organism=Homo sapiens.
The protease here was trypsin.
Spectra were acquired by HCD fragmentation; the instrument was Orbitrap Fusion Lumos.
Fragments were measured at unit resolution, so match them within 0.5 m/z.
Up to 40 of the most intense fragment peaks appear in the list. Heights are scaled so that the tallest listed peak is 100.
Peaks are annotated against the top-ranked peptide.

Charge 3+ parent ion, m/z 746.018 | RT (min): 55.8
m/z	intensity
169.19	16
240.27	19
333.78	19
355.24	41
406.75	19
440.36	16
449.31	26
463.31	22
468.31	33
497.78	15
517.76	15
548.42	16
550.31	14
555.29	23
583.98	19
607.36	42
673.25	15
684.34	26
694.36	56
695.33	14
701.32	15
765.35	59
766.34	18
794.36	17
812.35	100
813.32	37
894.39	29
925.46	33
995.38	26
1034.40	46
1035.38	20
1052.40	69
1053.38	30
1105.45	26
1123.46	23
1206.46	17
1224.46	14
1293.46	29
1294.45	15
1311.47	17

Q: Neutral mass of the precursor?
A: 2235.032 Da. Working: subtract the proton mass 1.00728 from the m/z, then multiply by 3.

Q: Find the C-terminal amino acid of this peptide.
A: Lysine (K).

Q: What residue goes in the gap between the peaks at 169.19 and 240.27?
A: The two peaks differ by 71.08; this matches alanine (A), residue mass 71.04.

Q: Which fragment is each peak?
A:
- 169.19: b2
- 240.27: b3
- 355.24: b4
- 406.75: b8++
- 449.31: y4
- 463.31: b9++
- 468.31: b5
- 517.76: y11-H2O++
- 548.42: b11-H2O++
- 550.31: y5
- 555.29: b6
- 583.98: b12-H2O++
- 607.36: y6
- 684.34: b7
- 694.36: y7
- 695.33: y7 iso1
- 765.35: y8
- 766.34: y8 iso1
- 794.36: b8-H2O
- 812.35: b8
- 813.32: b8 iso1
- 894.39: y9
- 925.46: b9
- 995.38: y10
- 1034.40: y21++
- 1052.40: y11
- 1053.38: y11 iso1
- 1123.46: y12
- 1224.46: y13
- 1311.47: y14

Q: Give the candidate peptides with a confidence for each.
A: PAADLSEQISTAGTEASGTGNMK
Confidence: high

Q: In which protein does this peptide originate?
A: Glycogen phosphorylase, muscle form (PYGM, P11217), residues 659 to 681 (not unique: other genes encoding it, 1).

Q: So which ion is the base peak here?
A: Ion b8 is the peak at m/z 812.35: the first 8 residues (PAADLSEQ), charge 1+.

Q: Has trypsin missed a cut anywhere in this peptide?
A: None.